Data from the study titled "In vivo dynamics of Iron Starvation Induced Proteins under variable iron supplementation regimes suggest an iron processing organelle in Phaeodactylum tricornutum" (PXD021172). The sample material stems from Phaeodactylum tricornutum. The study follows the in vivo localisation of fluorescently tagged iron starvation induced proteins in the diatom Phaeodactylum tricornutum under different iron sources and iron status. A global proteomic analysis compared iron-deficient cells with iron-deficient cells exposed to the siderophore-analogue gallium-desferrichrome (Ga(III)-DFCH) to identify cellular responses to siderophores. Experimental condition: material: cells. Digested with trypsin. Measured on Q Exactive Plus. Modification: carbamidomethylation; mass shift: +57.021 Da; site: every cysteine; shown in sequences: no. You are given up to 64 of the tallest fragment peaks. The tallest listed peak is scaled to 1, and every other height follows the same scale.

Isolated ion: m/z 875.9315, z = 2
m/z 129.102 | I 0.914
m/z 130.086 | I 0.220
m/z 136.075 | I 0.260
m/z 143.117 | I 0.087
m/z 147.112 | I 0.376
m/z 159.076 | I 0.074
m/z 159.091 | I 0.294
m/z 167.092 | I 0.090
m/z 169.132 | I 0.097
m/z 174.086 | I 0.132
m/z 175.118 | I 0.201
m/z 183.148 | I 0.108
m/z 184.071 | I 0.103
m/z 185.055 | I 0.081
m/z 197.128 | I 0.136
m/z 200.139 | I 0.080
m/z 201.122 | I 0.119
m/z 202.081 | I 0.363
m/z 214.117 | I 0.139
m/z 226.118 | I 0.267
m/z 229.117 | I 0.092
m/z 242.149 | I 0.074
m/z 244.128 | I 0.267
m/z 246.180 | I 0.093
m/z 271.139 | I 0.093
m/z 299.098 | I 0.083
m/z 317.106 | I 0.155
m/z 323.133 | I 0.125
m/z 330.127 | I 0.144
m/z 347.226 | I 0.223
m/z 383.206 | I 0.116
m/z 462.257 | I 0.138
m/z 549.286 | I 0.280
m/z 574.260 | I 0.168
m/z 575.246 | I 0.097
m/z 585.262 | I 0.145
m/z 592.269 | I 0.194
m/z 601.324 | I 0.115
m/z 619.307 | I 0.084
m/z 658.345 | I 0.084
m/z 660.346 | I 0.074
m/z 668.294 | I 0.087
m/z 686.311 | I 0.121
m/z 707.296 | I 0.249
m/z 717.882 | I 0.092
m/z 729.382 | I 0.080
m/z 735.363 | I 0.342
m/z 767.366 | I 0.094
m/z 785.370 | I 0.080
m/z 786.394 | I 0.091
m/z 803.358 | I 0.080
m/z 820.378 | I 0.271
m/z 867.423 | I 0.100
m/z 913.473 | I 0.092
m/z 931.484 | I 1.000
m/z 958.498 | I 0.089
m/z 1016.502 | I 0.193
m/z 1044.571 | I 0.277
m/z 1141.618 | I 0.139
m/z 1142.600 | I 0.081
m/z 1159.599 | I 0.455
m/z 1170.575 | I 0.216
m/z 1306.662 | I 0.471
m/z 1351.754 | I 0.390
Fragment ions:
- y1 +K, 147.112
- y2 +V, 246.180
- y3 +T, 347.226
- y4 +D, 462.257
- y5 +S, 549.286
- y6 +W, 735.363
- y8 +PV, 931.484
- y9 +L, 1044.571
- y10 +D, 1159.599
- y11 +F, 1306.662
- y12++ +K, 717.882
- b2 +NS, 202.081
- b3 +D, 317.106
- b5 +KF, 592.269
- b6 +D, 707.296
- b7 +L, 820.378
- b9 +PV, 1016.502
- y1-H2O, 129.102
- y1-NH3, 130.086
- y8-H2O, 913.473
- b2-H2O, 184.071
- b2-NH3, 185.055
- b3-H2O, 299.098
- b5-H2O, 574.260
- b5-NH3, 575.246
- b7-NH3, 803.358
- a2, 174.086
- p-NH3++, 867.423
- int PV-CO, 169.132
- int PV, 197.128
- int TV, 201.122
- int DL, 229.117
- int DK, 244.128
- int PVW, 383.206
- int PVWSD, 585.262
- int PVWSDT, 686.311
- imm W, 159.091
Proposed sequence: NSDKFDLPVWSDTVK (high)
PTMs: none
Precursor error: -5.1 ppm
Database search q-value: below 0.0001
Source protein: 40S ribosomal protein S19 (PTTT1_LOCUS40327, A0A8J9X714)
Precursor neutral mass: 1749.848 Da
Residues the ladder does not order: N1-S2, P8-V9